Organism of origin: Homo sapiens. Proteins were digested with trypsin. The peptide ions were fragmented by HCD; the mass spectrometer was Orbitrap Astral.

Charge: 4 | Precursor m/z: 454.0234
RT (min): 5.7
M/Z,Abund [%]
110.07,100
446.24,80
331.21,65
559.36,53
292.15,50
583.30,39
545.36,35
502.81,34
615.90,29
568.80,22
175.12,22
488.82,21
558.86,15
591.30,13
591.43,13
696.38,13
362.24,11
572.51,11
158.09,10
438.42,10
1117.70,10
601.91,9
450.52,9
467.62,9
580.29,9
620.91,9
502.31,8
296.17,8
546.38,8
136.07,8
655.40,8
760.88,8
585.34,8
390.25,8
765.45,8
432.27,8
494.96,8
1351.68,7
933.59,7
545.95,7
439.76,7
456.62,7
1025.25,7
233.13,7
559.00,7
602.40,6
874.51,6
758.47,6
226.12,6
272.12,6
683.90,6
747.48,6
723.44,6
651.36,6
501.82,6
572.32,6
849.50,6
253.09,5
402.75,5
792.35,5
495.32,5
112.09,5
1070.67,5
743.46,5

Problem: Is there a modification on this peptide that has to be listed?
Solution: Yes, list a TMTpro tag on the N-terminus.

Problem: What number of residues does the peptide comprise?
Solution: A total of 13 residues.

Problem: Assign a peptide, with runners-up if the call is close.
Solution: (tmtpro)-GLRPYLLIHDGVR [99%]

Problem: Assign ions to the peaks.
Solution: 175.12 = y1 +R, 331.21 = y3 +GV, 446.24 = y4 +D, 583.30 = y5 +H, 292.15 = y5(2+), 696.38 = y6 +I, 362.24 = b1 +(tmtpro)-G, 502.81 = b6(2+), 1117.70 = b7 +L, 559.36 = b7(2+), 615.90 = b8(2+) +I, 456.62 = b9(3+) +H, 494.96 = b10(3+) +D, 158.09 = y1-NH3, 874.51 = b5-NH3, 253.09 = internal HD, 272.12 = internal DGV, 110.07 = imm(H), 112.09 = imm(R-NH3), 136.07 = imm(Y)